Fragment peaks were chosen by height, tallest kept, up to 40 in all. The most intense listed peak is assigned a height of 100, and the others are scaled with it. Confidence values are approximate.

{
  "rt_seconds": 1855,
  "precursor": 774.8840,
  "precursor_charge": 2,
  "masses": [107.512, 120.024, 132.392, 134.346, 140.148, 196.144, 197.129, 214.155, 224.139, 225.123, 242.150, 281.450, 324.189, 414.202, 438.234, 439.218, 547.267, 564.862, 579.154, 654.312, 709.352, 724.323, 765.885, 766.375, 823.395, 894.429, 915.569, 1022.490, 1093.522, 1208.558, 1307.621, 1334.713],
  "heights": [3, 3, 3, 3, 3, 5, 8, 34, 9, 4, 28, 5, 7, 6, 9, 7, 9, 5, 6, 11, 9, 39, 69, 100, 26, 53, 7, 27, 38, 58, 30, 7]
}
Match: QIVDAQAVC(cam)TRC(cam)K (near certain, 99%)
Chemical formula: C62H109N21O21S2; Precursor mass error: -0.9 ppm; Backbone bonds with an ion: 7 of 12; Protein: Protein PML (PML, P29590); Location: 121-133; Neutral mass: 1547.753 Da; Residues whose order the peaks leave open: Q1-I2, C9-K13
Annotation: a2 = 214.155; b2-H2O = 224.139; b2-NH3 = 225.123; b2 = 242.150; b3-NH3 = 324.189; b4-H2O = 438.234; b4-NH3 = 439.218; y9 2+ = 547.267; y11 2+ = 654.312; b7-NH3 = 709.352; y5 = 724.323; prec-H2O 2+ = 765.885; prec-NH3 2+ = 766.375; y6 = 823.395; y7 = 894.429; y8 = 1022.490; y9 = 1093.522; y10 = 1208.558; y11 = 1307.621

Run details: The sample was taken from Homo sapiens. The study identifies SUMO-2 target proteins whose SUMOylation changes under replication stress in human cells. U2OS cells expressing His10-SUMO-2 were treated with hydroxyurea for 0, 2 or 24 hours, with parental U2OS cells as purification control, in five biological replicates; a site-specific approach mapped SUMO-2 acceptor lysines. Sample conditions: strain: U2OS; treatment: hydroxyurea; time: 2 h; extract: His10-SUMO-2 conjugate purification (denaturing). The digestion used trypsin. Method used for fragmentation: HCD.